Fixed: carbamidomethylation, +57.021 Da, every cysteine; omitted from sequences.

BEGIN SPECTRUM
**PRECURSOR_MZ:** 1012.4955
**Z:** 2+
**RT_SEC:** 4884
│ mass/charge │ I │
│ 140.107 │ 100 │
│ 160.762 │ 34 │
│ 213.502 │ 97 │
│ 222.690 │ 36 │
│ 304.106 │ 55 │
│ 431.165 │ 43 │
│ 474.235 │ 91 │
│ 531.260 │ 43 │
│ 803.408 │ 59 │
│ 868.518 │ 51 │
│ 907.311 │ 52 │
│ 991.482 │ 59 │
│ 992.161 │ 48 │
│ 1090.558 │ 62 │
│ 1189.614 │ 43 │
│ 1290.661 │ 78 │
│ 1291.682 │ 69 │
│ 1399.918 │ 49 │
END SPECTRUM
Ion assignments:
803.408,y7
991.482,y9 +TS
1090.558,y10 +V
1189.614,y11 +V
1290.661,y12 +T
474.235,b4
Peptide call: SAMK(+56.03)METVVTSPMEGTIR, probability 40% / anything else, probability 60%
Measured neutral mass: 2022.976 Da

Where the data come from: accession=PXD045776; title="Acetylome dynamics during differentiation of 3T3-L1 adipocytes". Source species: Mus musculus. Recorded for this sample: strain: 3T3-L1; material: differentiating adipocyte cells; extract: acetyl-lysine peptide immunoaffinity enrichment. Proteins were proteolysed with trypsin. Acquisition instrument: Q Exactive HF.